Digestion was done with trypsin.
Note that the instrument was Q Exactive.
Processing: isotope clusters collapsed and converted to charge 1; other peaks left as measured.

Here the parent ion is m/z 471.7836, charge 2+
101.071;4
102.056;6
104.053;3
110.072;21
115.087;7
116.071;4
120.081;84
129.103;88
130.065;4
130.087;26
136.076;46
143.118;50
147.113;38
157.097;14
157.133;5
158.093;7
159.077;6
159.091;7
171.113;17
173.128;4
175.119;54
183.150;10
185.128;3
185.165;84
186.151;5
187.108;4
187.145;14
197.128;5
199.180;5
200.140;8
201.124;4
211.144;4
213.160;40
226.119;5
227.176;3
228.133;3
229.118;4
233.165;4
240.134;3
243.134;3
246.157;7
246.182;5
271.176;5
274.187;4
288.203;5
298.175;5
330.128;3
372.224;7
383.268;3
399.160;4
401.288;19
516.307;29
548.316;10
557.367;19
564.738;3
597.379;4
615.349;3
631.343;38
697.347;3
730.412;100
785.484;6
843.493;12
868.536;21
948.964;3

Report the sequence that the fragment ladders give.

The neutral mass of the precursor (m/z 471.7836, 2+) is 941.553 Da.

y ladder as read from the C-terminus, with water plus a proton (19.018) as the base:
y1 175.119: +156.101 = R
y2 288.203: +113.084 = L/I
y3 401.288: +113.085 = L/I
y5 631.343: +230.055 = tentatively D + D
y6 730.412: +99.069 = V
y7 843.493: +113.081 = L/I
Subtract the last y ion from the whole peptide (MH+): 99.07 = V

These singly charged ions give only part of the sequence: VLV(230.055 Da)LLR. Read L as L or I.

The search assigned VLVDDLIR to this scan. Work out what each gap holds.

230.055: DD, 230.054 by calculation
Peptide mass: 941.555 Da (calculated).

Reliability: 99%
Marked peaks: {"y1 +R": 175.119, "y2 +I": 288.203, "y3 +L": 401.288, "y5 +DD": 631.343, "y6 +V": 730.412, "y7 +L": 843.493, "b2 +VL": 213.160, "y1-NH3": 158.093, "y2-NH3": 271.176, "a2": 185.165, "int. VDD": 330.128}